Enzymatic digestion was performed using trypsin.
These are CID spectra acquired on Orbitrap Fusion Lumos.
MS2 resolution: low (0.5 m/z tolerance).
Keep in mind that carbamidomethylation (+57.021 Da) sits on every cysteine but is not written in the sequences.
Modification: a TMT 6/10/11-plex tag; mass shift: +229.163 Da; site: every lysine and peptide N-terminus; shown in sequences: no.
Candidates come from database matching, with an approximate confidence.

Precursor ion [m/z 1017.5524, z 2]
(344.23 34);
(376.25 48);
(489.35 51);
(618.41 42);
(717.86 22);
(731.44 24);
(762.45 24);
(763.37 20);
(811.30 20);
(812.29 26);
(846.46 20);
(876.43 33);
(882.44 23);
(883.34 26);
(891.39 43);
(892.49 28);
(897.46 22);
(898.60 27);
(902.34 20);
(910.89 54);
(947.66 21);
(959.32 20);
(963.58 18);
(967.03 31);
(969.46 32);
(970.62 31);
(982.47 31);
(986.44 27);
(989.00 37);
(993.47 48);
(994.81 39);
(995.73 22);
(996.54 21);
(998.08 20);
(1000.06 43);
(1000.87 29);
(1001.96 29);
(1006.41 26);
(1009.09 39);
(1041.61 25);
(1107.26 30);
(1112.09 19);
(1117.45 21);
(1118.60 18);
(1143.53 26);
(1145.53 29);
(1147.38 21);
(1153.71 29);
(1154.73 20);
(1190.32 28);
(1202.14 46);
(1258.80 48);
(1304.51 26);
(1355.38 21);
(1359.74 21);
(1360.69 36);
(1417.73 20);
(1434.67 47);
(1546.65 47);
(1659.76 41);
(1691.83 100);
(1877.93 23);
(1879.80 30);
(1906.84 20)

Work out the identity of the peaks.
y2 at 489.35, y1 at 376.25, b6 at 891.39, y3 at 618.41, b1 at 344.23, b6 isotope at 892.49, y7 at 1143.53, y4 at 731.44, b5 at 762.45, b8 at 1117.45, y9 at 1359.74, b8 isotope at 1118.60

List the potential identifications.
NPSFSEEPWLEIK (0.99)

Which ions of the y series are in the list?
y1, y2, y3, y4, y7 and y9.

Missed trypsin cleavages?
No missed sites.

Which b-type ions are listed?
b1, b5, b6 and b8.